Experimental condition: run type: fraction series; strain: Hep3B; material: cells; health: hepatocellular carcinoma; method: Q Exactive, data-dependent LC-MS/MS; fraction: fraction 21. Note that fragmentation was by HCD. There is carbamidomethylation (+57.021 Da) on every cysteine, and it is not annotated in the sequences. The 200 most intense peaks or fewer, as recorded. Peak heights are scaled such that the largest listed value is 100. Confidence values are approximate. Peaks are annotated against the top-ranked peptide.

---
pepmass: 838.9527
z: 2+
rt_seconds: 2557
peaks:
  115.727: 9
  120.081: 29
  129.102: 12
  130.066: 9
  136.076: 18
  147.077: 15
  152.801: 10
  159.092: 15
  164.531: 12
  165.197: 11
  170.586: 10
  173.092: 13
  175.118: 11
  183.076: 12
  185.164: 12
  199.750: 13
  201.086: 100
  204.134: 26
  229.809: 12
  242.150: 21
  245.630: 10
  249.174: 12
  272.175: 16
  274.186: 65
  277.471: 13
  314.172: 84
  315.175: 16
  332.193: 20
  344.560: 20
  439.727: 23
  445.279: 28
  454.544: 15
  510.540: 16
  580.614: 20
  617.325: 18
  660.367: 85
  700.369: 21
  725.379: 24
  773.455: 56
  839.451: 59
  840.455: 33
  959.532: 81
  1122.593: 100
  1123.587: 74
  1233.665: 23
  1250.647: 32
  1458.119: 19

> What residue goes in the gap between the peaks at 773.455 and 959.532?
Subtraction gives 186.077, which matches the residue mass of tryptophan (W) (186.079).

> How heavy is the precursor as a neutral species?
Neutral mass = 2 × (m/z − 1.00728) = 1675.891 Da.

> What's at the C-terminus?
That is lysine (K).

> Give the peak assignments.
- 204.13: y2 +GK
- 332.19: y3 +Q
- 445.28: y4 +L
- 660.37: y6 +NT
- 773.46: y7 +I
- 959.53: y8 +W
- 1122.59: y9 +Y
- 1250.65: y10 +Q
- 201.09: b2 +EA
- 314.17: b3 +L
- 129.10: y1-H2O
- 183.08: b2-H2O
- 700.37: b6-H2O
- 173.09: a2
- 242.15: internal-LQ
- 136.08: immonium Y
- 159.09: immonium W
- 315.18: b3 iso1
- 1123.59: y9 iso1

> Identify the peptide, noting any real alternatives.
EALLQYWINTLQGK, 0.99

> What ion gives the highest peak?
That's y9 at m/z 1122.593, in other words the last 9 residues (YWINTLQGK), charge 1+.

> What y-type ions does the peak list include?
y2, y3, y4, y6, y7, y8, y9 and y10.